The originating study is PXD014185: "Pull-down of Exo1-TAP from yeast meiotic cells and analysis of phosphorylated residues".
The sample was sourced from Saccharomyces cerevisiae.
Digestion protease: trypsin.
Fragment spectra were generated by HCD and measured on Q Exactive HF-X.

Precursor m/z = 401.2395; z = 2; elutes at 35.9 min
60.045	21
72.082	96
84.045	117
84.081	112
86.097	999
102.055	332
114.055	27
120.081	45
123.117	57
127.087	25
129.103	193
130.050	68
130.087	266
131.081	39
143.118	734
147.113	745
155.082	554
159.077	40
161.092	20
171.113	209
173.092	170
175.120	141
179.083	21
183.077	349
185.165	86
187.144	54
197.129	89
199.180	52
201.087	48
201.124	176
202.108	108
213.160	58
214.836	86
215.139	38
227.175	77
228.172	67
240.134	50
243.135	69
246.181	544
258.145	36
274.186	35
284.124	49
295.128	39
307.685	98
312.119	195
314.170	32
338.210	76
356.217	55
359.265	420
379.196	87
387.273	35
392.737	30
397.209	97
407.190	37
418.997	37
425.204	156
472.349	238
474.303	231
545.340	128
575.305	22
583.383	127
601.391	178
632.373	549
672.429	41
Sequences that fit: {"EAELLVK": 0.99}
Modifications: none; Chemical formula: C36H64N8O12; Monoisotopic mass: 800.4644 Da; Mass error: +0.1 ppm; Backbone bonds with an ion: 6 of 6; Precursor neutral mass: 800.464 Da
Peak annotations:
- 86.097: immonium L/I
- 147.113: y1
- 246.181: y2
- 359.265: y3
- 183.077: b2-H2O
- 102.055: a1
- 130.087: y1-NH3
- 472.349: y4
- 312.119: b3-H2O
- 129.103: y1-H2O
- 601.391: y5
- 173.092: a2
- 425.204: b4-H2O
- 583.383: y5-H2O
- 84.045: immonium E-H2O
- 84.081: immonium K-NH3
- 72.082: immonium V
- 185.165: internal LV-CO
- 227.175: internal LL
- 338.210: internal ELL-H2O
- 243.135: internal EL
- 228.172: y2-H2O
- 213.160: internal LV
- 356.217: internal ELL
- 199.180: internal LL-CO
- 201.087: b2
- 672.429: y6
- 215.139: internal EL-CO
- 314.170: internal AEL